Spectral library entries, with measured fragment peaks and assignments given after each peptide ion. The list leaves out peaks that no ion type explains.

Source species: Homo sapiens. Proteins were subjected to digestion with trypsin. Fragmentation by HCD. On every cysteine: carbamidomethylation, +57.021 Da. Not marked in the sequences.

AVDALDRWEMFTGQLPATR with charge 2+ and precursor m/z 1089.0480
112.087   29 = immonium R-NH3; 120.081   58 = immonium F; 143.118   42 = a2; 158.093   42 = y1-NH3; 171.113   31 = b2; 175.120   241 = y1;
270.145   43 = internal-PAT; 276.164   24 = y2; 286.140   38 = b3; 427.231   150 = y4-NH3; 444.260   362 = y4; 557.343   95 = y5;
741.387   136 = b7; 742.421   119 = y7; 788.400   51 = y13-NH3(2+); 796.905   784 = y13(2+); 843.473   65 = y8; 937.483   42 = y16-H2O(2+);
946.482   684 = y16(2+); 946.981   1000 = y16(2+)+i; 990.537   104 = y9; 1056.511   121 = b9; 1080.534   57 = precursor-NH3(2+); 1081.039   117 = precursor-NH3(2+)+i;
1121.580   362 = y10; 1250.631   59 = y11; 1436.702   122 = y12; 1437.712   152 = y12+i; 1707.831   41 = y14
Confidence: confident